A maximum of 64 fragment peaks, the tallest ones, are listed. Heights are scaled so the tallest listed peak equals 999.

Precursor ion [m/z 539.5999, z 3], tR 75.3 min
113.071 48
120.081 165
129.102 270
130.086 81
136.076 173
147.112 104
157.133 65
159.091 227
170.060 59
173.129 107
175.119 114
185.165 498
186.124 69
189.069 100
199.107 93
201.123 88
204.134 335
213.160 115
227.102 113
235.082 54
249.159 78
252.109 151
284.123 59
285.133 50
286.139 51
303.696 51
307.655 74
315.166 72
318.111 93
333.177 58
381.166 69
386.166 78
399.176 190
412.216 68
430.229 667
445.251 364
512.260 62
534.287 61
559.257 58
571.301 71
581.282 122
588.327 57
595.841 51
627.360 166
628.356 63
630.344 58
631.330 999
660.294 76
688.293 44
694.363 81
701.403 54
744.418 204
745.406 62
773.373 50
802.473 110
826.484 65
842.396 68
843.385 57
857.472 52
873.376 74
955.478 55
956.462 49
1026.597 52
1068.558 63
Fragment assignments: [(159.091, "imm W"), (175.119, "y1"), (189.069, "b2"), (286.139, "int(GEV)"), (307.655, "y5-NH3++"), (318.111, "b3"), (386.166, "int(AAEN)"), (445.251, "y4"), (559.257, "b6"), (631.330, "y5"), (688.293, "b7"), (744.418, "y6"), (873.376, "b9")]
Sequence: MGEVAAENAIWGNVR
Est. probability: 99%
Other contenders: none
Modifications: none
Bond coverage: 8 of 14
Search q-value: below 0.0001
Order not shown by the fragments: M1-G2, V4-A6, N8-A9, G12-V14
Apparently also in the isolation window: VIFNHFNLSIPEGK, charge 3, m/z 538.96; its peaks: y1 147.112, y2 204.134, b2 213.160, y3 333.177, y4 430.229, y6 630.344, y8 857.472

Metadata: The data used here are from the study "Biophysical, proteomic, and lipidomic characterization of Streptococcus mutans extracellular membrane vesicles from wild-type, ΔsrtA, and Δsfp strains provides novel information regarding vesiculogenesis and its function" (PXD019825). The specimen is from Streptococcus mutans serotype C. Streptococcus mutans wild type and deletion mutants of sortase A and the 4'-phosphopantetheinyl transferase Sfp were compared. These runs are the proteomes of cytoplasmic membrane preparations from each strain. The design tests how the gene deletions change the membrane proteome. Sample details: material: cytoplasmic membrane; medium: Terleckyj defined medium; genotype: sfp deletion. enzyme=trypsin. The mass spectrometer used for acquisition was Q Exactive HF.